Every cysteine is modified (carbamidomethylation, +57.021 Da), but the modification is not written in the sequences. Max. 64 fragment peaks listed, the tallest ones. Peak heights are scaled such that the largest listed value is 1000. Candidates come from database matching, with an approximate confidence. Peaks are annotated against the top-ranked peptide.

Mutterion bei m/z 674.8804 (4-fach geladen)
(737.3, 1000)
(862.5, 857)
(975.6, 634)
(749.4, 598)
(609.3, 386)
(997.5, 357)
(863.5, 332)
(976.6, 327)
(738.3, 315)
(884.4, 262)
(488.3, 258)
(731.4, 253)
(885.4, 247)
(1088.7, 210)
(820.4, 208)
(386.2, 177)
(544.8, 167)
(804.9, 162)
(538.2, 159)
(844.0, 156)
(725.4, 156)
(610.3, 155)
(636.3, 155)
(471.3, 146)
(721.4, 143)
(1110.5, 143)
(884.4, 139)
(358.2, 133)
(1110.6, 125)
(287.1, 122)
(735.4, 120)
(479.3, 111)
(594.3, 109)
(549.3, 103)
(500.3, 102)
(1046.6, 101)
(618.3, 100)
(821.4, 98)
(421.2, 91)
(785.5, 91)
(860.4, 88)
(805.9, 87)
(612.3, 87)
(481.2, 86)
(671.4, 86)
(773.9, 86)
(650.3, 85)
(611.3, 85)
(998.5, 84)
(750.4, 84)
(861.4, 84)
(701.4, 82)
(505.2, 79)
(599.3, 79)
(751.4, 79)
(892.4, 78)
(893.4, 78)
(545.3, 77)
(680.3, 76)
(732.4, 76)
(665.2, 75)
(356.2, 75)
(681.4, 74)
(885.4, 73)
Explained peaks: 421.2 [b4], 488.3 [b9²⁺], 538.2 [y4], 544.8 [b10²⁺], 549.3 [b5], 609.3 [y5], 610.3 [y5 M+1], 618.3 [b6-H2O], 636.3 [b6], 671.4 [b13-H2O²⁺], 680.3 [y6], 721.4 [a7], 731.4 [b7-H2O], 735.4 [b14-H2O²⁺], 737.3 [y7], 738.3 [y7 M+1], 749.4 [b7], 750.4 [b7 M+1], 804.9 [y15²⁺], 862.5 [b8], 863.5 [b8 M+1], 884.4 [y8], 975.6 [b9], 976.6 [b9 M+1], 997.5 [y9], 998.5 [y9 M+1], 1088.7 [b10], 1110.5 [y10]
Peptide: LVHAQSILLILGTQVLLM[Oxidation]GAAEAYR
Conf.: 0.99
Chemical formula: C122H206N32O34S
Mass error: -6.3 ppm
Share of listed intensity explained: 67%
Neutral mass: 2695.492 Da
Order taken from the database: L1-A4, L11-V15, E22-R25

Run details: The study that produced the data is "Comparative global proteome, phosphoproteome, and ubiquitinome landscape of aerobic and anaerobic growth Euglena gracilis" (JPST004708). organism=Euglena gracilis. Digestion: trypsin. The fragment scans are low resolution (about ±0.5 m/z).